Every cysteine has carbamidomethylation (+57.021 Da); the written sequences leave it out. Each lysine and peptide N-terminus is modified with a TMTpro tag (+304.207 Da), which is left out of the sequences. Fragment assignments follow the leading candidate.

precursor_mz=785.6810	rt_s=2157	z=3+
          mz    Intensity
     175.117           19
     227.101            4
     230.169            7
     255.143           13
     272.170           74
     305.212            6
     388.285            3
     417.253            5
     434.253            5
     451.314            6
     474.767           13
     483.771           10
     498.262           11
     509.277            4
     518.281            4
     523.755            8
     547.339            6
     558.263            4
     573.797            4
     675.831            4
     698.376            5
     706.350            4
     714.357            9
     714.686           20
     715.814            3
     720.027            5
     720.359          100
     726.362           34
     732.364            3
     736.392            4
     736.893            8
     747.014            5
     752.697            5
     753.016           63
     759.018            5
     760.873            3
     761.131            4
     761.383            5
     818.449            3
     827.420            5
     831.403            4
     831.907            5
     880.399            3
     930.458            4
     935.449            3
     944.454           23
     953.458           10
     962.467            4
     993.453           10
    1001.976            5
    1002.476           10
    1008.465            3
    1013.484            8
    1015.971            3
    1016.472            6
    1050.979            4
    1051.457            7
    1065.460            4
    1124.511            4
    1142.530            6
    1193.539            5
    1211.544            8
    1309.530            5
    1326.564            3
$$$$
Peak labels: 175.12: y1, 227.10: internal-PE, 255.14: y2-17, 272.17: y2, 305.21: whole tag, 417.25: b4-98^2, 474.77: b5-98^2, 498.26: y4, 523.76: b5^2, 558.26: b6-98^2, 698.38: y6, 715.81: b9-98^2, 753.02: precursor-98^3, 827.42: y7, 880.40: b12-98^2, 993.45: b14-98^2, 1013.48: y9, 1124.51: y10-18, 1142.53: y10, 1211.54: y11-98, 1309.53: y11, 1326.56: y12-98
Ranked matches:
1) RRFS(ph)DS(ph)EGEETVPEPR	99%
Elemental formula: C86[13C]7H150N26[15N]2O39P2; Theoretical neutral mass: 2354.0266 Da; Bond coverage: 8 of 15; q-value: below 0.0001; Protein's organism: Homo sapiens; Precursor neutral mass: 2354.021 Da; Residues whose order the peaks leave open: R1-D5, G8-E9, T11-V12, P13-E14

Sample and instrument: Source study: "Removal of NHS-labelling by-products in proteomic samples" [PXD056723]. Species in the dataset: Homo sapiens and Bos taurus. Sample details: strain: Expi293; material: cell line tryptic peptides; treatment: pooled quench conditions; extract: phosphopeptide enriched (Zr IMAC); pooled channels: Tris, hydroxylamine, methylamine quench. The digesting enzyme was trypsin. The instrument in this experiment was Orbitrap Ascend; ions were fragmented by HCD.